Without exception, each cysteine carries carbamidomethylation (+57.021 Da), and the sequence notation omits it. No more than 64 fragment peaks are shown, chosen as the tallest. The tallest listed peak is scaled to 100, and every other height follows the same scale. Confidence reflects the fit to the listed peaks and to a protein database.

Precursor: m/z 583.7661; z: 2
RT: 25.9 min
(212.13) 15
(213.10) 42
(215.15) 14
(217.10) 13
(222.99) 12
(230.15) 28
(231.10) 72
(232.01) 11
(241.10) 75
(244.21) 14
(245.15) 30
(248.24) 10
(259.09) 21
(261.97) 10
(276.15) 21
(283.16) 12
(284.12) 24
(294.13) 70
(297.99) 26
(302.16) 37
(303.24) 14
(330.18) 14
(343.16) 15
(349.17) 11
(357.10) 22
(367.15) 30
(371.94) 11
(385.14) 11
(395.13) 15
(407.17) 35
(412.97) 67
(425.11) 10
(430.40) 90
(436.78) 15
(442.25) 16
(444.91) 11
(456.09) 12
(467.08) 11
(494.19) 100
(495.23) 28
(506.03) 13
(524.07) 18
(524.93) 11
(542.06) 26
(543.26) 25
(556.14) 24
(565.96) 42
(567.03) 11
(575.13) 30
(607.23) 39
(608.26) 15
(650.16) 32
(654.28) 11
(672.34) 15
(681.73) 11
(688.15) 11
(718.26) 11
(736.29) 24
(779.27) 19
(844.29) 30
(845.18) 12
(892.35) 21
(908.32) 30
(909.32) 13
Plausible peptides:
- EEGDEISLM(+15.99)K, 0.99
PTMs: oxidation on M9 | From protein: Vegetative protein 296 (sufC, P80866) | Organism: Bacillus subtilis
Matched peaks: 494.19 [y4] | 241.10 [b2-H2O] | 231.10 [a2] | 294.13 [y2] | 412.97 [b4-H2O] | 607.23 [y5] | 407.17 [y3] | 908.32 [y8] | 495.23 [y4 isotope] | 297.99 [b3-H2O] | 542.06 [b5-H2O] | 736.29 [y6] | 259.09 [b2] | 608.26 [y5 isotope] | 909.32 [y8 isotope] | 718.26 [y6-H2O]

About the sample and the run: The analysed material came from Bacillus subtilis subsp. subtilis NCIB 3610 = ATCC 6051 = DSM 10. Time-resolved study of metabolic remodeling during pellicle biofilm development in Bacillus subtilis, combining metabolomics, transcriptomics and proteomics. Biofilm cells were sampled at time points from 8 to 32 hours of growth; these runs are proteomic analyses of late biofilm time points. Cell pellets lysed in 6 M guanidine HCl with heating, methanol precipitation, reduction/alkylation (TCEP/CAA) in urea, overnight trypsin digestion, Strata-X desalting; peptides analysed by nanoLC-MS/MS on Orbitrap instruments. Sample details: strain: NCIB 3610; material: pellicle biofilm cells; time: 28 h. The protease here was trypsin. For these spectra the fragmentation method was HCD. Expect fragment mass errors of up to 0.5 m/z.